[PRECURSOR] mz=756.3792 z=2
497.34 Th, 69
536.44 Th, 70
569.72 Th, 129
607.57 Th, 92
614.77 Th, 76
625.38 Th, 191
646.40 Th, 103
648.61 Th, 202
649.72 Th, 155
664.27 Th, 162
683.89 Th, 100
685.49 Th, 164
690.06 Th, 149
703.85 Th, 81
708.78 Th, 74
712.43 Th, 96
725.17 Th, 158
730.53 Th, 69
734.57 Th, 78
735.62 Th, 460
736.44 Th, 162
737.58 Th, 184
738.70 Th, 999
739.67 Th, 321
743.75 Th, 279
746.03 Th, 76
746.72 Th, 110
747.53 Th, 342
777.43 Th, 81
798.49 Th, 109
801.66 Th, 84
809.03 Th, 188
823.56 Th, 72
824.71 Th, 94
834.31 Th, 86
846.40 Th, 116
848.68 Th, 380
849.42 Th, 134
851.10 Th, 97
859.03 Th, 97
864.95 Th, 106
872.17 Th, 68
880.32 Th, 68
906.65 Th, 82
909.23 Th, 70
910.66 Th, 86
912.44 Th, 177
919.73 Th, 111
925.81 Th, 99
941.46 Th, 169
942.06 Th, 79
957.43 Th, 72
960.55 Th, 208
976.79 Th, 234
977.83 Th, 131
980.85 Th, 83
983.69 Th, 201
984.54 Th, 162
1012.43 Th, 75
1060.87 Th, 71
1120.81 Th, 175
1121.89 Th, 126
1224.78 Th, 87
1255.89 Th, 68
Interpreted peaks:
- 648.61: y5
- 735.62: y6
- 848.68: y7
- 919.73: y8
- 976.79: y9
- 1120.81: y11
- 536.44: b5
- 777.43: b8
- 1224.78: b12
- 646.40: b7-H2O
- 960.55: b10-H2O
- 747.53: precursor-H2O++
- 736.44: y6 13C
- 977.83: y9 13C
- 1121.89: y11 13C
What it could be:
  DFEGSGALSNFVLR (high, 99%)
Modified residues: none
Calculated monoisotopic mass: 1510.7416 Da
Bond coverage: 7 of 13
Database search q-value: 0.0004
Neutral mass: 1510.744 Da
Residues whose order the peaks leave open: D1-E3, G4-S5, N10-V12, L13-R14

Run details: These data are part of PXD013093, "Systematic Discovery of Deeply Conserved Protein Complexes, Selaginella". The sample was taken from Selaginella moellendorffii. The protein sample was treated with trypsin for digestion. The spectra were recorded on Orbitrap Fusion Lumos. Fragment tolerance: 0.5 m/z.